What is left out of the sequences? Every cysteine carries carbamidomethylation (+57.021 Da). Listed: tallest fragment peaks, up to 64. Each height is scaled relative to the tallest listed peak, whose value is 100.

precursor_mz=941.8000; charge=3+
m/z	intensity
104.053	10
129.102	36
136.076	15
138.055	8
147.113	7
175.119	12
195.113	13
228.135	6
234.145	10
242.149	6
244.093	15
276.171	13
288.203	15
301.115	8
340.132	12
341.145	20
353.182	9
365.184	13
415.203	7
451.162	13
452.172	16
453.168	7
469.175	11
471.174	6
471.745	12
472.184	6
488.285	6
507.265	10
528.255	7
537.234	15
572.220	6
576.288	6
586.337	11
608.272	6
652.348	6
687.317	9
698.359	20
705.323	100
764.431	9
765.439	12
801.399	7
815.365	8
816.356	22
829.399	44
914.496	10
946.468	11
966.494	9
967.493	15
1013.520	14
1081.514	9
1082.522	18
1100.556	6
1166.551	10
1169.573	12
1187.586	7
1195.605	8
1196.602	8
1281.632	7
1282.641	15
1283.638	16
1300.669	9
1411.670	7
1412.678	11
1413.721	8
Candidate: NRQEGLMIASSLLNEGYLQPAGDMSK with an M+1 precursor (fairly high, 90%)
PTMs: none
Formula: C119H196N34O41S2
Calculated monoisotopic mass: 2821.3739 Da
Share of listed intensity explained: 61%
Bonds covered: 16 of 25
From protein: Pleckstrin (PLEK, P08567)
Location: 173-198
Protein's organism: Homo sapiens
Measured neutral mass: 2822.378 Da (M+1 peak)
Assigned peaks: y_1 (147.113); y_2 (234.145); y_3 (365.184); y_5 (537.234); y_6 (608.272); y_7 (705.323); y_9 (946.468); y_11 (1166.551); b_4 (528.255); b_6 (698.359); b_7 (829.399); b_7++ (415.203); b_8++ (471.745); b_9 (1013.520); b_9++ (507.265); b_10 (1100.556); b_11 (1187.586); b_12 (1300.669); y_1-H2O (129.102); y_7-H2O (687.317); y_8-H2O (815.365); y_8-NH3 (816.356); b_11-H2O (1169.573); b_12-NH3 (1283.638); a_7 (801.399); int LN (228.135); int LQ (242.149); int NE (244.093); int NEG (301.115); int PAGD (341.145); int PAGDM (472.184); imm(M) (104.053); imm(Y) (136.076)

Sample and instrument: organism=Homo sapiens. Supernatant of stimulated PBMCs, analysed by LC-MS/MS on a Q Exactive; technical injections a and b per donor. Sample conditions: material: PBMC supernatant (secretome). Proteins were proteolysed with trypsin. For these spectra the fragmentation method was HCD.